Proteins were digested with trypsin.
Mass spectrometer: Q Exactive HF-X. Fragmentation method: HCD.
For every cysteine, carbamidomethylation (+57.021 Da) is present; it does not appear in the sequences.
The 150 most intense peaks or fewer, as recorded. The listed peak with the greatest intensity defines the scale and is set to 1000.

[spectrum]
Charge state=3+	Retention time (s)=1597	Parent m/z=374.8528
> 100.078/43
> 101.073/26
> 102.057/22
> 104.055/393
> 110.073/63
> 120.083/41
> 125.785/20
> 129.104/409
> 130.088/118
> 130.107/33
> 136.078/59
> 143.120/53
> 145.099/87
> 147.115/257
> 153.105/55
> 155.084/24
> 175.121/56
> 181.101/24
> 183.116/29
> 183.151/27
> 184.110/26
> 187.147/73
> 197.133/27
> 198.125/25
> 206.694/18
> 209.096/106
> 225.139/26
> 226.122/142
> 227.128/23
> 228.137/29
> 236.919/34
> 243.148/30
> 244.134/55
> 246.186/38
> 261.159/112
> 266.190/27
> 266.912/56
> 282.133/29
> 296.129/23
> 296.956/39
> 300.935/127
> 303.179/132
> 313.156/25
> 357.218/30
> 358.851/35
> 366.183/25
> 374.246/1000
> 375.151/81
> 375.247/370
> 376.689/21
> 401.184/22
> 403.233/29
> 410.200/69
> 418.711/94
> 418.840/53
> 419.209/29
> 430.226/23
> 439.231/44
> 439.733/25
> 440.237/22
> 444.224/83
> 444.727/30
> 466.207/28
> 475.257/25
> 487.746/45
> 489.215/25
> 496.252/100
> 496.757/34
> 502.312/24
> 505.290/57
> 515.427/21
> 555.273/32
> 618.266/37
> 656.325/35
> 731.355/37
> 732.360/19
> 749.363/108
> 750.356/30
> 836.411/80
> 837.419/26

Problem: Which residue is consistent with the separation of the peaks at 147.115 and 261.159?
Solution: A residue mass of 114.043, that of asparagine (N), matches the observed gap of 114.044.

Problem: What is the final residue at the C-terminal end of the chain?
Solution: It is lysine (K).

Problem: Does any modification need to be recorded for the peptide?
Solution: No, none.

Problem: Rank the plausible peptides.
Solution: MNKDEMLNK, very high

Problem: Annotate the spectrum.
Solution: {"129.104": "y_1-H2O", "104.055": "immonium M", "147.115": "y_1", "130.088": "y_1-NH3", "261.159": "y_2", "749.363": "y_6", "496.252": "y_8++", "505.290": "y_4", "244.134": "y_2-NH3", "487.746": "y_8-NH3++", "439.231": "y_7++", "618.266": "b_5", "731.355": "y_6-H2O", "496.757": "y_8++ M+1", "130.107": "y_1-H2O M+1", "357.218": "y_3-NH3", "243.148": "y_2-H2O", "489.215": "b_4", "366.183": "y_6-H2O++", "439.733": "y_7++ M+1", "430.226": "y_7-H2O++", "440.237": "y_7++ M+2", "102.057": "immonium E", "732.360": "y_6-H2O M+1"}

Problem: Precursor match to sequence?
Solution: Error in ppm: +13.9 (calculated m/z 374.8476).

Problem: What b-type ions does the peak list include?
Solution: b4 and b5.

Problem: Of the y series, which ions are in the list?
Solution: y1, y2, y4, y6, y7 and y8.

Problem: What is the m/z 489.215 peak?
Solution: Identity of m/z 489.215: b_4 - the first 4 residues (MNKD), charge 1+.